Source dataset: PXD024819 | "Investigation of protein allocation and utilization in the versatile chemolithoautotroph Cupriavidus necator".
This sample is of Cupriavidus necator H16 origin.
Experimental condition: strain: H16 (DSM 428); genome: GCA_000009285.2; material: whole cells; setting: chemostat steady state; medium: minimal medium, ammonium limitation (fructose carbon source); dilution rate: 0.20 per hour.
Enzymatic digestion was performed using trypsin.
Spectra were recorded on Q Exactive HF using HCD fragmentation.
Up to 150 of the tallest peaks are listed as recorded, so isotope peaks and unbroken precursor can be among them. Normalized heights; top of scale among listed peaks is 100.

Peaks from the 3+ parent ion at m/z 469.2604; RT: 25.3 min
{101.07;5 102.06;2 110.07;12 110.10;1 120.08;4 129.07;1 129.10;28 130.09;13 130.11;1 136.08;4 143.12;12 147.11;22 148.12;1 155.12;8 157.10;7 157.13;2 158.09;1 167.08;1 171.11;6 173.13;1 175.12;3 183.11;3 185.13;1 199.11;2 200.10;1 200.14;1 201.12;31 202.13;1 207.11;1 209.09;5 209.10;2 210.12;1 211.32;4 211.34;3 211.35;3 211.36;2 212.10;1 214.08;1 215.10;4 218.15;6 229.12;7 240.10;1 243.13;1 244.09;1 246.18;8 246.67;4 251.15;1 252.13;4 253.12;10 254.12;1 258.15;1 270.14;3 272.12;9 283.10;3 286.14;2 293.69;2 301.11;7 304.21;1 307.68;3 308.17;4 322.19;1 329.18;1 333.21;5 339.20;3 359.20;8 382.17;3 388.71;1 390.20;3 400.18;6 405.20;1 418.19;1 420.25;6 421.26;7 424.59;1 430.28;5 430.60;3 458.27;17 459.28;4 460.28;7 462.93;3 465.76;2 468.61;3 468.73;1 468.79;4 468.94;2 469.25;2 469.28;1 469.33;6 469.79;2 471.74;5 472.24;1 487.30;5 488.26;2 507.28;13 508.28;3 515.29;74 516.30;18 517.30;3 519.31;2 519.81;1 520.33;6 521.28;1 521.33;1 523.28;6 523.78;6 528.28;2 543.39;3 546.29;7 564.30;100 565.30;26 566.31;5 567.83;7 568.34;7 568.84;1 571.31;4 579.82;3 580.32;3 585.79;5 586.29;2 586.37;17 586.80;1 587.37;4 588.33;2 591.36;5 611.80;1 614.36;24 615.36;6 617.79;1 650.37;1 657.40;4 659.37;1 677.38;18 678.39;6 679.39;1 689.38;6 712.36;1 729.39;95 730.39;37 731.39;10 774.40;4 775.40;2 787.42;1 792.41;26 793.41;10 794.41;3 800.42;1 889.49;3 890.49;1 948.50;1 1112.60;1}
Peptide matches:
1) RTTVGVDIGSSSVK (0.99)
Modified residues: none
Matched intensity: 72%
Bonds covered: 11 of 13
Measured neutral mass: 1404.759 Da
Order taken from the database: R1-T3
Ion assignments: 129.10 y1-18 | 130.09 y1-17 | 130.11 y1-18 iso1 | 143.12 internal-IG-28 | 147.11 y1 | 148.12 y1 iso1 | 157.10 internal-VG | 171.11 internal-IG | 173.13 internal-TV-28 | 183.11 internal-TV-18 | 201.12 internal-TV | 202.13 internal-TV iso1 | 215.10 internal-VD | 229.12 internal-DI | 246.18 y2 | 272.12 internal-GVD | 286.14 internal-DIG | 307.68 b6^2 | 333.21 y3 | 339.20 y7^2 | 359.20 b3 | 420.25 y4 | 430.28 a4 | 458.27 b4 | 459.28 b4 iso1 | 487.30 a5 | 507.28 y5 | 508.28 y5 iso1 | 515.29 b5 | 516.30 b5 iso1 | 517.30 b5 iso2 | 528.28 b11-18^2 | 546.29 y6-18 | 564.30 y6 | 565.30 y6 iso1 | 566.31 y6 iso2 | 586.37 a6 | 587.37 a6 iso1 | 614.36 b6 | 615.36 b6 iso1 | 659.37 y7-18 | 677.38 y7 | 678.39 y7 iso1 | 679.39 y7 iso2 | 712.36 b7-17 | 729.39 b7 | 730.39 b7 iso1 | 731.39 b7 iso2 | 774.40 y8-18 | 775.40 y8-18 iso1 | 792.41 y8 | 793.41 y8 iso1 | 794.41 y8 iso2 | 948.50 y10